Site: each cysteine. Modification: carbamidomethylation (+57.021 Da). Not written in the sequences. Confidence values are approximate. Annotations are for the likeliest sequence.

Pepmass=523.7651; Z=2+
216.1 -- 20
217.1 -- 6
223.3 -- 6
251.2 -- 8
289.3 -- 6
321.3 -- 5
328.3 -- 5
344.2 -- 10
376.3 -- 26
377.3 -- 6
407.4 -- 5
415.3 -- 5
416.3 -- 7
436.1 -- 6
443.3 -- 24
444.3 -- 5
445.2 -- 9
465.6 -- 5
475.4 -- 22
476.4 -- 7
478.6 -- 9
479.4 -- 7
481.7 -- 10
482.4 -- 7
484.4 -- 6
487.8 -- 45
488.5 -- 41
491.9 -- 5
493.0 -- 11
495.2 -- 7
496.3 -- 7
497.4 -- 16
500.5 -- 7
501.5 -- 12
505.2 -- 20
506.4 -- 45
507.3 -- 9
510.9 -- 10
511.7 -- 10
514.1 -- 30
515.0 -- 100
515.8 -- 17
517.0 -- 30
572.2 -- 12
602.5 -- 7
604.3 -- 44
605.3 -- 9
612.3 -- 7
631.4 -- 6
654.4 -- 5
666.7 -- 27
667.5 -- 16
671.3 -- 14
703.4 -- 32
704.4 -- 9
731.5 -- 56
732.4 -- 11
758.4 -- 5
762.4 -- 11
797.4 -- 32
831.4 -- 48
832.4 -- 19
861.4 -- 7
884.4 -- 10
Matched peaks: y2 (289.3), y3 (376.3), y4 (475.4), y5 (604.3), y6 (703.4), y7 (831.4), y7++ (416.3), b2 (216.1), b3 (344.2), b4 (443.3), b5 (572.2), b6 (671.3), b7 (758.4), b6-NH3 (654.4), a4 (415.3), precursor-H2O++ (515.0), y3 isotope (377.3), b4 isotope (444.3), y4 isotope (476.4), y5 isotope (605.3), y6 isotope (704.4), y7 isotope (832.4)
Leading candidate: SQQVEVSNR
Posterior probability: 0.99
Modified residues: none
Precursor mass error: +0.4 ppm
Intensity explained: 42%
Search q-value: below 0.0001

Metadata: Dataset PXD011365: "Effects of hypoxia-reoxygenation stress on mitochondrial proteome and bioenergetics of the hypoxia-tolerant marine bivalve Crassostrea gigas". The origin of the sample is Magallana gigas. Sample details: material: gill mitochondria; extract: phosphoprotein-enriched mitochondrial proteins. The protease here was trypsin. The fragment scans are low resolution (about ±0.5 m/z).